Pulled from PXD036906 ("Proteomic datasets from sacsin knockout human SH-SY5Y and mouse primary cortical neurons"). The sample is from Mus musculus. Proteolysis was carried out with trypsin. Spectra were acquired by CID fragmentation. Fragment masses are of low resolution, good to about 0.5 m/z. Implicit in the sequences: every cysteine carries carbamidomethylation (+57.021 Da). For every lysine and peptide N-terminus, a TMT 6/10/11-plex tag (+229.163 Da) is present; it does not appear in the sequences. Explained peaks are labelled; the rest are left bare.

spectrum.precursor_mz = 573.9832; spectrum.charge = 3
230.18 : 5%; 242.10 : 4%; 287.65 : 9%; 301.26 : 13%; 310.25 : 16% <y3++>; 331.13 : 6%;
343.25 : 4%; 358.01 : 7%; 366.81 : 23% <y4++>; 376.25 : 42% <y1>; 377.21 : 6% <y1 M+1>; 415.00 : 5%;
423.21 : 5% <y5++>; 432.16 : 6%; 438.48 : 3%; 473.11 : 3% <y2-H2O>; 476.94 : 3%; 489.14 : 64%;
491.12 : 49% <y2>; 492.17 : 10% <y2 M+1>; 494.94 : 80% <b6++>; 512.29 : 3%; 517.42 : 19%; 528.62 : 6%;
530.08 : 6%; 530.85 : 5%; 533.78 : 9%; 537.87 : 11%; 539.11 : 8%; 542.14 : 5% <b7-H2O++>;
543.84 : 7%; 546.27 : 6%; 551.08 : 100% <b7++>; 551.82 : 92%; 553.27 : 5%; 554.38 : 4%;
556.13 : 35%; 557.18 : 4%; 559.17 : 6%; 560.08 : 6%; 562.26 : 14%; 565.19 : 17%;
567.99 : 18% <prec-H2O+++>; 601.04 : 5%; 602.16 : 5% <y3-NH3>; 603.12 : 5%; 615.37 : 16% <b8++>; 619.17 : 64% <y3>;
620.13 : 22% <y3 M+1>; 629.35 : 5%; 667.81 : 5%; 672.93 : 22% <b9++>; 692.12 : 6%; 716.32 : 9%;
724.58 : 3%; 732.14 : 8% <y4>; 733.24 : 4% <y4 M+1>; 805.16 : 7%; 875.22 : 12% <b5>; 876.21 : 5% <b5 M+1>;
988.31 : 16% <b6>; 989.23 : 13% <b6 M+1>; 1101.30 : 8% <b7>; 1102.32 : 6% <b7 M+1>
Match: CELDQLLQDK
Reliability: confident
Monoisotopic mass: 1718.9279 Da
Bond coverage: 5 of 9
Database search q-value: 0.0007
From protein: Putative ATP-dependent RNA helicase DHX57 (Dhx57, Q6P5D3)
Neutral mass: 1718.928 Da